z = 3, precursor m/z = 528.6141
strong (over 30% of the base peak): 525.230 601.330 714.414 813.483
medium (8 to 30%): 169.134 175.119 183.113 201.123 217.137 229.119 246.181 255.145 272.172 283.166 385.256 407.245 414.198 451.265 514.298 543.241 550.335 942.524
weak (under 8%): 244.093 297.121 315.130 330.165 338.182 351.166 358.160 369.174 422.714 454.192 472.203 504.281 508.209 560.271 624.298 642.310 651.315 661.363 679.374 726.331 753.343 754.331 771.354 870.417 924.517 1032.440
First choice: EVENAVEVISEIPR (prob. 99%)
PTMs: none
Theoretical neutral mass: 1582.8203 Da
Error: +0.1 ppm
Protein match: Uncharacterized protein LOC106573538 (LOC106573538, A0A1S3MLN9)
Taxon: Salmo salar
Residues the ladder does not order: E1-V2
Annotated peaks:
* 601.330 = y5
* 813.483 = y7
* 525.230 = b5-H2O
* 714.414 = y6
* 385.256 = y3
* 255.145 = y2-NH3
* 272.172 = y2
* 543.241 = b5
* 514.298 = y4
* 201.123 = a2
* 175.119 = y1
* 942.524 = y8
* 229.119 = b2
* 407.245 = y7(2+)
* 414.198 = int. VENA
* 624.298 = b6-H2O
* 454.192 = b4-H2O
* 642.310 = b6
* 244.093 = int. EN
* 315.130 = int. ENA
* 771.354 = b7
* 754.331 = b7-NH3
* 297.121 = int. ENA-H2O
* 358.160 = b3
* 924.517 = y8-H2O
* 330.165 = a3
* 472.203 = b4
* 753.343 = b7-H2O
* 870.417 = b8

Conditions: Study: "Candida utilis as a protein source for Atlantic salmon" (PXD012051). Origin (species): Salmo salar. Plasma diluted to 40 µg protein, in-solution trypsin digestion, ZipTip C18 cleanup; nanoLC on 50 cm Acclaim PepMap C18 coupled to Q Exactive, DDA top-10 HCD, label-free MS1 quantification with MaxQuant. Recorded for this sample: material: blood plasma. Proteins were digested with trypsin. The instrument used was Q Exactive.